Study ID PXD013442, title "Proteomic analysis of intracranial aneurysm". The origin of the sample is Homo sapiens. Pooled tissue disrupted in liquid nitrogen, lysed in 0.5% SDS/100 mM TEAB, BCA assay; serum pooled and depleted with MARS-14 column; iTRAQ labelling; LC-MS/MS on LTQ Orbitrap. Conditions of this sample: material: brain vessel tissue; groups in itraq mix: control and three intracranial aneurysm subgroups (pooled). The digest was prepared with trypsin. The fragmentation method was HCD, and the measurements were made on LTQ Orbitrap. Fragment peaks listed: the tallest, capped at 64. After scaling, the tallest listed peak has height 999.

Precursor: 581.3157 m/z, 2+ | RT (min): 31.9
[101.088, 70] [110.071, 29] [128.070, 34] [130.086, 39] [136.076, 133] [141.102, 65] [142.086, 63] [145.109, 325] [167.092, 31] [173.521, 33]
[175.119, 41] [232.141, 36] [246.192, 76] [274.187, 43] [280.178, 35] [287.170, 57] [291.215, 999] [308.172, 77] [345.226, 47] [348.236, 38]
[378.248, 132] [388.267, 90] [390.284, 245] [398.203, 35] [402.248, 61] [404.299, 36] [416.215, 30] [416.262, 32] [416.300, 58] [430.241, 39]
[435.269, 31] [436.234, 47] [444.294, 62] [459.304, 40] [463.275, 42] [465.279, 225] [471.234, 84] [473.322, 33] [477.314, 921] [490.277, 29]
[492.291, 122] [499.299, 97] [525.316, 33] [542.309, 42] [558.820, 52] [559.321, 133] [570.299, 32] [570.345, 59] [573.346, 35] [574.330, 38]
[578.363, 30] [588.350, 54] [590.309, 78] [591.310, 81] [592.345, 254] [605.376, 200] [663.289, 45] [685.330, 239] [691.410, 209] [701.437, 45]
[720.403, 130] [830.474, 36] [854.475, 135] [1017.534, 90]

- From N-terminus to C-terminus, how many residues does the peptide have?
  The peptide has 7 residues.

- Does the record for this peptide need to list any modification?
  Yes. To report: an iTRAQ 4-plex tag on the N-terminus and an iTRAQ 4-plex tag on K7.

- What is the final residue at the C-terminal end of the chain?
  Lysine (K).

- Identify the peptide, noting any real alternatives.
  [iTRAQ4plex]-YYVDSVK[iTRAQ4plex] - very likely

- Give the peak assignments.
  136.076 [immonium Y], 145.109 [whole tag], 274.187 [y1-NH3+], 280.178 [a1+], 291.215 [y1+], 308.172 [b1+], 390.284 [y2+], 459.304 [y3-H2O+], 471.234 [b2+], 477.314 [y3+], 542.309 [a3+], 570.299 [b3+], 574.330 [y4-H2O+], 592.345 [y4+], 685.330 [b4+], 691.410 [y5+], 854.475 [y6+]

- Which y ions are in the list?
  y1, y2, y3, y4, y5 and y6.

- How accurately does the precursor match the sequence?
  With a calculated m/z of 581.3233, the error comes to -13.1 ppm.